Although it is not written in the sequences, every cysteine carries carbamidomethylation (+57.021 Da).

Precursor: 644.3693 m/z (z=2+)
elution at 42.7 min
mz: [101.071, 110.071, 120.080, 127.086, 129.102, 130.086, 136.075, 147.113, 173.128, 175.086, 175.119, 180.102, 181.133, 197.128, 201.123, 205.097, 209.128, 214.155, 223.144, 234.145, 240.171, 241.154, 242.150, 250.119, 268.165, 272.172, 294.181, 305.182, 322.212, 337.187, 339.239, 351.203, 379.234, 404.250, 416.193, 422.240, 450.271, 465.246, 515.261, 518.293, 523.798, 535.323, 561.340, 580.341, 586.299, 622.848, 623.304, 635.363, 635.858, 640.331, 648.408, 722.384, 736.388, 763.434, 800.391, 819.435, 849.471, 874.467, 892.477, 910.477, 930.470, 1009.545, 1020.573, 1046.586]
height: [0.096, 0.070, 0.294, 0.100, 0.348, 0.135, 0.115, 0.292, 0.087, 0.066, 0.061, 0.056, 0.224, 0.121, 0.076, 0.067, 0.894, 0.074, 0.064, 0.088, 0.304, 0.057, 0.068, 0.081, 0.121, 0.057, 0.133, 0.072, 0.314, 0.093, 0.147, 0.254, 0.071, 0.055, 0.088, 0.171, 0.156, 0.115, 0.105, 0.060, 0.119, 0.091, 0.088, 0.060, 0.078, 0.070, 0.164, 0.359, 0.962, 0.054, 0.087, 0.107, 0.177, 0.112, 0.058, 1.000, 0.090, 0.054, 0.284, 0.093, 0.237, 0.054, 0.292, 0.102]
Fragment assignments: no ion series assigned
Call: not identified
Neutral mass: 1286.724 Da

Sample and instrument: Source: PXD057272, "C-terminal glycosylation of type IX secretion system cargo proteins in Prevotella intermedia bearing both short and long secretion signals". Sample species: Prevotella intermedia ATCC 25611 = DSM 20706. Experimental condition: strain: ATCC 25611; medium: brain-heart infusion and tryptic soy broth with hemin, vitamin K and cysteine; time: 24 h growth. Digestion enzyme: trypsin. Instrument = Orbitrap Fusion Lumos.